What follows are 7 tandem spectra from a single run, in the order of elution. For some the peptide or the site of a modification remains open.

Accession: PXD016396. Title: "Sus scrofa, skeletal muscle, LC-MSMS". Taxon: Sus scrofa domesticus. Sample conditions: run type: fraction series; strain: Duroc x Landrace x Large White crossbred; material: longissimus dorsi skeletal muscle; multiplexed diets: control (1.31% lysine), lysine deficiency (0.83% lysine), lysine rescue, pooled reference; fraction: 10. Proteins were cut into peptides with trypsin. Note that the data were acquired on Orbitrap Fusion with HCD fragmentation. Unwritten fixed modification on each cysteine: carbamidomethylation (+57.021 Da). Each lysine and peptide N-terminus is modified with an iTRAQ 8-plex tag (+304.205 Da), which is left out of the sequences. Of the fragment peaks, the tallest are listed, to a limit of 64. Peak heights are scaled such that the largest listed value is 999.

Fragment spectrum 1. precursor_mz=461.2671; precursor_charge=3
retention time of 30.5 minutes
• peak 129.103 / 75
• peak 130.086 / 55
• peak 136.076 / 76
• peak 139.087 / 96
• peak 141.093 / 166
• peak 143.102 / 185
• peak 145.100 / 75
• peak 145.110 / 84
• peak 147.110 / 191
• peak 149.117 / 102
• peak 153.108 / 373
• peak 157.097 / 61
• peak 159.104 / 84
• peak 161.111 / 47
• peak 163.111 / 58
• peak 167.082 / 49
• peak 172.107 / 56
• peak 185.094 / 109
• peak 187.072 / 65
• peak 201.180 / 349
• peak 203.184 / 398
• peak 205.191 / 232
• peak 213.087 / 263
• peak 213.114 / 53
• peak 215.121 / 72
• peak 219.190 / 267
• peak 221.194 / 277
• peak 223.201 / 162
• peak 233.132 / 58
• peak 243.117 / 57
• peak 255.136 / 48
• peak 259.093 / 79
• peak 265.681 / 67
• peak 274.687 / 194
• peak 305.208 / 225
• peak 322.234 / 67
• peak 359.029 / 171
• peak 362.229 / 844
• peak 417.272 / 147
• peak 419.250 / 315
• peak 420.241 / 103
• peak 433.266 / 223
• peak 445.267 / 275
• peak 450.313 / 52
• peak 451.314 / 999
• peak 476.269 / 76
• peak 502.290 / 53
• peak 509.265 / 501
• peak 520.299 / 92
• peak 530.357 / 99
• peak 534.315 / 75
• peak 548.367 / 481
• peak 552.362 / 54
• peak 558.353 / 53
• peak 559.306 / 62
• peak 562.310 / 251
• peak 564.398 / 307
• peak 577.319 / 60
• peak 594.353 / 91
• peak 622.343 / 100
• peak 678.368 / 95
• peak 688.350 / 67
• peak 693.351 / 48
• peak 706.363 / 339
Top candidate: GGPGSDGPK as its M+2 isotope (confidence 0.55) / GM[Oxidation]LPDPK (confidence 0.10)
Measured neutral mass: 1380.779 Da (M+2 peak)
Marked peaks, taking the likeliest candidate: y1 451.314, b1 362.229, y2 548.367, b2 419.250, intact tag 305.208, y2²⁺ 274.687, y2-H2O 530.357

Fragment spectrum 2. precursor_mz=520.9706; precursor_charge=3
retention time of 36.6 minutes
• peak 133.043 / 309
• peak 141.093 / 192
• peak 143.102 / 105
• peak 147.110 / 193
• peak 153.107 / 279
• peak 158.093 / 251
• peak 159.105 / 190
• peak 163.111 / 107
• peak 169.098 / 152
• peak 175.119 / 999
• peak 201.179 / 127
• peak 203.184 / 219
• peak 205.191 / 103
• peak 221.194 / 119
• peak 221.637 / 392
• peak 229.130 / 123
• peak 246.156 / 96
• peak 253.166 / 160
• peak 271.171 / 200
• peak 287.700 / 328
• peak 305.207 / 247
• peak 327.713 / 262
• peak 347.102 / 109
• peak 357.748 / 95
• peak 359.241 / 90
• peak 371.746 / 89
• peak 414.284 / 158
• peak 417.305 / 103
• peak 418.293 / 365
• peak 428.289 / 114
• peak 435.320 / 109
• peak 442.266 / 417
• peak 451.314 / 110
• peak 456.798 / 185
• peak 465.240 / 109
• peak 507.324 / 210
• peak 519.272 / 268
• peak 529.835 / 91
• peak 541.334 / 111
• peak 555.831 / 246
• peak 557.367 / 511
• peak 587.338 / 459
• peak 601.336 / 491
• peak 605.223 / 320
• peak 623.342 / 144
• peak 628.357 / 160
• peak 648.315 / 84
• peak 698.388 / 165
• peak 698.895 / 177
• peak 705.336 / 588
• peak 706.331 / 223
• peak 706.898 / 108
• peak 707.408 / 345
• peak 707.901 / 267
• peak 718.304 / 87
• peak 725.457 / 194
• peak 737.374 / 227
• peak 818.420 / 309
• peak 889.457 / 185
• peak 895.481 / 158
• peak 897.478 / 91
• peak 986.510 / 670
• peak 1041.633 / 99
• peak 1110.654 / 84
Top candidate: LRPALGECLAR as its M+1 isotope (confidence 0.99)
Mods: only the fixed ones; Elemental formula: C60[13C]7H118N21[15N]O18S; Monoisotopic mass: 1558.8920 Da; Measured neutral mass: 1559.890 Da (M+1 peak)
Marked peaks: y1 175.119, y9 986.510, y6 705.336, b2-NH3 557.367, b8²⁺ 601.336, b1 418.293, b2²⁺ 287.700, imm C(cam) 133.043, y7 818.420, y4 519.272, b3-NH3²⁺ 327.713, y1-NH3 158.093, b4-NH3 725.457, b6²⁺ 456.798, y8 889.457, internal-PA 169.098, y2-NH3 229.130, b5²⁺ 428.289, internal-GEC 347.102, b7 1041.633, y2 246.156, y3 359.241, b4²⁺ 371.746, y5 648.315

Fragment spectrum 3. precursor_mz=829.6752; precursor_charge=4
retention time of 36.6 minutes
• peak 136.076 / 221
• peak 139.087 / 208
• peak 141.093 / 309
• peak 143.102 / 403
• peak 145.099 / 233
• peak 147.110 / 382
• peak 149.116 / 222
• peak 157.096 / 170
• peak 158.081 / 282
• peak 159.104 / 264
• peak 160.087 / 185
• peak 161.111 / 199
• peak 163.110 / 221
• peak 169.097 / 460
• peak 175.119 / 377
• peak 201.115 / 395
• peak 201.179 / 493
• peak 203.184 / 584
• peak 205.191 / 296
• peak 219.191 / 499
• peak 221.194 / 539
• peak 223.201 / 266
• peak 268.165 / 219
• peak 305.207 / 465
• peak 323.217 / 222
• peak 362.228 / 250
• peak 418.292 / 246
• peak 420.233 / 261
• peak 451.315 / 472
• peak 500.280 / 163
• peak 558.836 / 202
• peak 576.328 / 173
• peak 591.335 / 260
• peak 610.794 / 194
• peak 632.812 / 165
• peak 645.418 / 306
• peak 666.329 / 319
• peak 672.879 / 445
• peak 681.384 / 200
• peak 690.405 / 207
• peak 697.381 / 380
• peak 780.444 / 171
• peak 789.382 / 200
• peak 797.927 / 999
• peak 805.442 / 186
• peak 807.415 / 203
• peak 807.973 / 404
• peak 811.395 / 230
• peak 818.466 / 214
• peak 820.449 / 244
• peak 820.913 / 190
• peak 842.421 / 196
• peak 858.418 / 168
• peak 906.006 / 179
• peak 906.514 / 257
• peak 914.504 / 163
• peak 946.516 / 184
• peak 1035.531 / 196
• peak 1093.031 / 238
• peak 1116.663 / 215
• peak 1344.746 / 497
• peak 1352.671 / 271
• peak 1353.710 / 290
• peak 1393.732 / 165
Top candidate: TSGYEQSDTSQP[Oxidation]AVAQPMPSKPVER as its M+1 isotope (confidence 0.50)
Measured neutral mass: 3314.672 Da (M+1 peak)
Marked peaks: y9 1344.746, y9²⁺ 672.879, y1 175.119, imm Y 136.076, y7 1116.663, y7²⁺ 558.836, y16³⁺ 681.384, b5 842.421, y4 500.280

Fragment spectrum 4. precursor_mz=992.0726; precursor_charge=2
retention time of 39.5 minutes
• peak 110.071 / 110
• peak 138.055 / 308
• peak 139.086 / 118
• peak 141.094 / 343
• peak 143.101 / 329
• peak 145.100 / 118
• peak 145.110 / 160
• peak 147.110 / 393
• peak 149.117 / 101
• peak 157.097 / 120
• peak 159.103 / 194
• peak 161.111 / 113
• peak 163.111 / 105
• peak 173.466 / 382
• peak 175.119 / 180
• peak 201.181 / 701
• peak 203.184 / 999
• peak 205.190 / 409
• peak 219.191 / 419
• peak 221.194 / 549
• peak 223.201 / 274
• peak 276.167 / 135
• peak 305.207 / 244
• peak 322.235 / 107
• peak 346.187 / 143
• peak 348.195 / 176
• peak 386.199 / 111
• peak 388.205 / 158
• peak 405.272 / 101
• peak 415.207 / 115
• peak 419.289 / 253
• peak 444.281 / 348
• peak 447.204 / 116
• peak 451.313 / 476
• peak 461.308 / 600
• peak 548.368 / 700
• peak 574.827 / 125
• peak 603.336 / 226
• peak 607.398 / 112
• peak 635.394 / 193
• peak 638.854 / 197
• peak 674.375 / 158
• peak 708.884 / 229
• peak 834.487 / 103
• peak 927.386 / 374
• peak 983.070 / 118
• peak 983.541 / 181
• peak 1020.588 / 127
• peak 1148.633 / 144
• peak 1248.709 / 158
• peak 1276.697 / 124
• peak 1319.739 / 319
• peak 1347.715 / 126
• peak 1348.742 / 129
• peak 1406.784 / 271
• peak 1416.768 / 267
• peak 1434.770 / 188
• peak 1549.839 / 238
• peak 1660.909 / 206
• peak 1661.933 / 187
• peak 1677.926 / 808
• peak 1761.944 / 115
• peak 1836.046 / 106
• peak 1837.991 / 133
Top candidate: RPWYIQGAASPK as its M+1 isotope (confidence 0.99)
Mods: only the fixed ones; Elemental formula: C78[13C]14H144N24[15N]2O22; Monoisotopic mass: 1981.1359 Da; Measured neutral mass: 1982.131 Da (M+1 peak)
Marked peaks: y2 548.368, b1 461.308, y1 451.313, a9 1319.739, y10-H2O 1406.784, b10-H2O 1416.768, b10-H2O²⁺ 708.884, b7²⁺ 603.336, b8²⁺ 638.854, y3 635.394, b10 1434.770, a8 1248.709, b9²⁺ 674.375, b6 1148.633, b5 1020.588, b9 1347.715, b6²⁺ 574.827, b8 1276.697, precursor-NH3²⁺ 983.070, y6 834.487

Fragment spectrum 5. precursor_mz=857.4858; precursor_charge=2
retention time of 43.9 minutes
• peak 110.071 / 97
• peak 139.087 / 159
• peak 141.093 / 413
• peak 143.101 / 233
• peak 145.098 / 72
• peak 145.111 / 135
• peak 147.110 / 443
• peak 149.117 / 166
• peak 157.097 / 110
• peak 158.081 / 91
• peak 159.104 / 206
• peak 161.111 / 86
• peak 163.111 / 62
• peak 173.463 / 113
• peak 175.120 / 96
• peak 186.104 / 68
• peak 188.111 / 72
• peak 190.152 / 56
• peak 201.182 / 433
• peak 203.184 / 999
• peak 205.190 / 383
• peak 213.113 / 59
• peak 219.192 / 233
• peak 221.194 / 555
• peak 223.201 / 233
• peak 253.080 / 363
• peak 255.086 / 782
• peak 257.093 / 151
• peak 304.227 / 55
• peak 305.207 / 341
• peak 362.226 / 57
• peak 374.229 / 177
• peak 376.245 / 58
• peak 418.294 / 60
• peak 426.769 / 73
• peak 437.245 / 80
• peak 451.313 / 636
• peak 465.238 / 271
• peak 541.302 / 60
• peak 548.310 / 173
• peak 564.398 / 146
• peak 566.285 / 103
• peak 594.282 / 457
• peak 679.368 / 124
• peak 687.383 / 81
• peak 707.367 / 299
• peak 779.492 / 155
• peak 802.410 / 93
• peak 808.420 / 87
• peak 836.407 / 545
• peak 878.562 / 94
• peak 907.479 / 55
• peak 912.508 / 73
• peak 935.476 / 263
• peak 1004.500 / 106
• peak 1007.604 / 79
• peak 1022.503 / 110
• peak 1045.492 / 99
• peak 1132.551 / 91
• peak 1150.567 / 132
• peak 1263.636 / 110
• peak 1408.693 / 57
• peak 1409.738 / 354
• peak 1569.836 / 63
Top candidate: CEIEVSQLK (confidence 0.99)
Mods: only the fixed ones; Elemental formula: C60[13C]14H128N18[15N]2O23S; Monoisotopic mass: 1712.9592 Da; Measured neutral mass: 1712.957 Da
Marked peaks: y1 451.313, b4 836.407, b2 594.282, b3 707.367, b1 465.238, b5 935.476, y4 779.492, y2 564.398, b7 1150.567, a3 679.368, b6 1022.503, b8 1263.636, b6-H2O 1004.500, a2 566.285, y5 878.562, b7-H2O 1132.551, a1 437.245, y6 1007.604, a5 907.479

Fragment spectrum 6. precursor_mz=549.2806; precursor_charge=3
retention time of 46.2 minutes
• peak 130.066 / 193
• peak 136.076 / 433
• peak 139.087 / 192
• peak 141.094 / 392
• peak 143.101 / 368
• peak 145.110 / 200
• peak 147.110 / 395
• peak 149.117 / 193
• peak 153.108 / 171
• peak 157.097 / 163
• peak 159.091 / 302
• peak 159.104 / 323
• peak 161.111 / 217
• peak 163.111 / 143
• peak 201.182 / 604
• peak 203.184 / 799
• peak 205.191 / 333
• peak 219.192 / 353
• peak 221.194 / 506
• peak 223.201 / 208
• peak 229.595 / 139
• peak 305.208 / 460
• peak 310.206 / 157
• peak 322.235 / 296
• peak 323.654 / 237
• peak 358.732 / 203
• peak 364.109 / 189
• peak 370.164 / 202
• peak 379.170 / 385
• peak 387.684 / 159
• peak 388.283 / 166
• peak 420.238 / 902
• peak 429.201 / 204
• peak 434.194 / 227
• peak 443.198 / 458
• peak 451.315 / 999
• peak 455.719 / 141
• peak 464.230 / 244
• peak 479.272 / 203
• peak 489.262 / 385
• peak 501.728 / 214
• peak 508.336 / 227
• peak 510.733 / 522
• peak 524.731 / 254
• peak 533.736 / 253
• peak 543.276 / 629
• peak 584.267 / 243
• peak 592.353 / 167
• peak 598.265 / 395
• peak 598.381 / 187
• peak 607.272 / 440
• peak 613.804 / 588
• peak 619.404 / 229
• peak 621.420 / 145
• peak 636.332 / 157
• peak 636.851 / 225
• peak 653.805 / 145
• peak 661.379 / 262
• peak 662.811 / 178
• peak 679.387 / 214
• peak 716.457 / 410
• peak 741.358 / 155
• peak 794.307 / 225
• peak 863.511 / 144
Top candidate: no reliable match
Measured neutral mass: 1644.820 Da

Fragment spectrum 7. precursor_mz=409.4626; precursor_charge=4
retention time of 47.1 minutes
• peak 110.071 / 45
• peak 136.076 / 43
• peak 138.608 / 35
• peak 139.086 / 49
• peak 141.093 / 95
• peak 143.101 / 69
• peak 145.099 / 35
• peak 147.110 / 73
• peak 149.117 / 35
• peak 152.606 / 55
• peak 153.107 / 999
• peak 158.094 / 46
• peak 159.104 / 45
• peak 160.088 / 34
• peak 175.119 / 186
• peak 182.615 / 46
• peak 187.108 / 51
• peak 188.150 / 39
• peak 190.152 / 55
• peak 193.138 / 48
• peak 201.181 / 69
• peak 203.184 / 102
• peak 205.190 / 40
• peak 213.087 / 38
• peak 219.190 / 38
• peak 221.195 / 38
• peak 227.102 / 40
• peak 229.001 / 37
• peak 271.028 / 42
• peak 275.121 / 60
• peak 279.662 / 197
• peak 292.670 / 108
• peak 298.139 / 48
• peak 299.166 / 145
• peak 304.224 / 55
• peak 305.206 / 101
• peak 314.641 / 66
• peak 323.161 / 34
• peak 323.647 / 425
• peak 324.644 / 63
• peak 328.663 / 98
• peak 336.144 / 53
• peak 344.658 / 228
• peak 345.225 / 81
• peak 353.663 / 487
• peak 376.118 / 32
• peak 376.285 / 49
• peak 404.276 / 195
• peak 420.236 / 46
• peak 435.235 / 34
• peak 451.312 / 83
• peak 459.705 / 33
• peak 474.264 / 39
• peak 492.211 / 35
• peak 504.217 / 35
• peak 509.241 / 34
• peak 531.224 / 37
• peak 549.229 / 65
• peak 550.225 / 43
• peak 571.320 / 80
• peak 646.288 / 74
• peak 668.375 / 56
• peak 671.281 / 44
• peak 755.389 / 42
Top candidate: VVDVPDPPEAVR, carrying a calcium ion in place of two protons (+37.947 Da) at an undetermined site (confidence 0.40)
Measured neutral mass: 1633.821 Da
Marked peaks: b1 404.276, y1 175.119, y3 345.225, y5 571.320, y6 668.375, a1 376.285, y1-NH3 158.094, y4 474.264, y9²⁺ 509.241, y8²⁺ 459.705